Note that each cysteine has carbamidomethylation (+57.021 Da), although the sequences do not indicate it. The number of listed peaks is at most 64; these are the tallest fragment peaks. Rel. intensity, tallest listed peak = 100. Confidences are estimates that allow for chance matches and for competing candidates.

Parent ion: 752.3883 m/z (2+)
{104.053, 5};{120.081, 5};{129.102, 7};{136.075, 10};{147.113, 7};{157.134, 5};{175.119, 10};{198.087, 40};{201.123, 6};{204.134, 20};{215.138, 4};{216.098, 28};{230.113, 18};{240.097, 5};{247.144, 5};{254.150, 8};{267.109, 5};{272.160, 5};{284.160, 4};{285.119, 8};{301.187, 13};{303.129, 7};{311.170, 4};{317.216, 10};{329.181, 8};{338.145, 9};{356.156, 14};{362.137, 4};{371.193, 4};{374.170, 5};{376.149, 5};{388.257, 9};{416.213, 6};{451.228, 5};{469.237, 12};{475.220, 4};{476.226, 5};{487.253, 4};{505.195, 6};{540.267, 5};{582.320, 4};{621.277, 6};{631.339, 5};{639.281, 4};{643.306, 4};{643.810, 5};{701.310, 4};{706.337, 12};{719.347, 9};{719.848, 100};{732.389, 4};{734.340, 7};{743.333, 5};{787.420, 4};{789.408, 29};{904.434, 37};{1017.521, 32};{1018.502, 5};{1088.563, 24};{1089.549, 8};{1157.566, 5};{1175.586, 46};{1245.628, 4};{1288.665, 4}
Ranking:
1. GSALSALN(deam)GTNEALGK: 99%
PTMs: deamidation on N8
Error: +2.9 ppm
Bonds covered: 12 of 15
Observed mass: 1502.762 Da
Order not shown by the fragments: G1-A3, N11-E12
What each peak is:
ion	m/z
y1-H2O	129.102
y1	147.113
b3-H2O	198.087
internal-LS	201.123
y2	204.134
b3	216.098
internal-SAL-H2O	254.150
internal-SAL	272.160
a4	301.187
b4-H2O	311.170
y3	317.216
b4	329.181
internal-EALG	371.193
y4	388.257
b5	416.213
b6-H2O	469.237
b6	487.253
b7-H2O	582.320
y6	631.339
y7	732.389
y8	789.408
y9	904.434
y10	1017.521
y11	1088.563
y12-H2O	1157.566
y12	1175.586
y13	1288.665

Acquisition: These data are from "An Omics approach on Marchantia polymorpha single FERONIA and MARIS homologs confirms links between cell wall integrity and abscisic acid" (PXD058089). In terms of species, the sample is from Marchantia polymorpha. Conditions of this sample: run type: fraction series; material: thallus with rhizoids; pooled conditions: Tak-1, Tak-2, Mpfer-1, Mpmri-1; extract: strong cation exchange fractionation; fraction: SCX fraction 5. Proteolysis: trypsin. Measured on Q Exactive Plus (HCD).